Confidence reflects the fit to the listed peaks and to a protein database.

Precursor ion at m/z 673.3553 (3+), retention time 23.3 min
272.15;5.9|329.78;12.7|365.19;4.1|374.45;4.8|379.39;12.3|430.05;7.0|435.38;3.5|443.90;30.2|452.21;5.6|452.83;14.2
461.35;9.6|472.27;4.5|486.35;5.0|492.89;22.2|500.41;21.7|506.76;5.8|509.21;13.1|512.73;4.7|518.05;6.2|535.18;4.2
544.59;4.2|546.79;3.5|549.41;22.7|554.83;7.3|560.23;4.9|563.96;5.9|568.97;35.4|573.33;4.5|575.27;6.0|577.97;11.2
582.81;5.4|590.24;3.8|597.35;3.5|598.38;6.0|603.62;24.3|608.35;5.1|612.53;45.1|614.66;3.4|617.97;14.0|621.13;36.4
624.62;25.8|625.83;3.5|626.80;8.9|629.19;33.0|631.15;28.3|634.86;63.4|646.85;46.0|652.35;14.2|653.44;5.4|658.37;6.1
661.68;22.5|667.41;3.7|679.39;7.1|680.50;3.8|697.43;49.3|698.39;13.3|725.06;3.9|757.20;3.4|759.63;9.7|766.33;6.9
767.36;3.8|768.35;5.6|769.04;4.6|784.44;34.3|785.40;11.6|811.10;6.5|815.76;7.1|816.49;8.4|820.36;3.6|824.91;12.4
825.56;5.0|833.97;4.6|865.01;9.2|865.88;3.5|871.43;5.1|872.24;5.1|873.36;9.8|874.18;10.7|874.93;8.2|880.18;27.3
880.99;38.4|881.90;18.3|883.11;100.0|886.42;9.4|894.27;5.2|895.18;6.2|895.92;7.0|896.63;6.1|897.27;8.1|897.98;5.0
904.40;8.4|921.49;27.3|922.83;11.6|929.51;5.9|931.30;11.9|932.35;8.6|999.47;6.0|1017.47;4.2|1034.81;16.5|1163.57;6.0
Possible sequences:
1. [+304.2071]-RQS[+79.9663]VELHSPQSLPR (0.99)
PTMs: a TMTpro tag on the N-terminus and phosphorylation on S3 | Formula: C77[13C]7H142N25[15N]2O28P | Calculated mass: 2017.0431 Da | Precursor error: +0.5 ppm | Intensity explained: 37% | Cleavages seen: 8 of 13 | From protein: Aquaporin-2 (Aqp2, P56402) | Residues: 254-267 | Taxon: Mus musculus | Neutral mass: 2017.044 Da | Stretches of unproven order: R1-V4, P9-Q10, S11-L12
Fragment ions: 272.15 is y2 | 329.78 is b3-H3PO4(2+) | 443.90 is b5-H3PO4(2+) | 461.35 is b1 or y8(2+) | 472.27 is y4 | 492.89 is b5(2+) | 500.41 is b6-H3PO4(2+) | 518.05 is y9(2+) | 549.41 is b6(2+) | 568.97 is b7-H3PO4(2+) | 612.53 is b8-H3PO4(2+) | 617.97 is b7(2+) | 652.35 is b8-H2O(2+) | 658.37 is b3-H3PO4 | 661.68 is b8(2+) | 679.39 is y6-H2O | 680.50 is y6-H2O iso1 | 697.43 is y6 | 698.39 is y6 iso1 | 725.06 is b10-H3PO4(2+) | 768.35 is b11-H3PO4(2+) | 784.44 is y7 | 785.40 is y7 iso1 | 824.91 is b12-H3PO4(2+) | 865.01 is b12-H2O(2+) | 874.18 is b12(2+) | 886.42 is b5-H3PO4 | 921.49 is y8 | 922.83 is b13(2+) | 1163.57 is y10

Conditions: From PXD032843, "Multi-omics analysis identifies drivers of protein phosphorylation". Species sampled: Mus musculus. Sample conditions: strain: Collaborative Cross strains (mixed in multiplex); material: kidney; treatment: fasted 6 hours; extract: Fe-NTA phosphopeptide enrichment; multiplexed samples: male and female mice of 58 Collaborative Cross strains plus pooled reference. Enzyme used for proteolysis: trypsin. The data were collected using CID fragmentation. The fragment scans are low resolution (about ±0.5 m/z).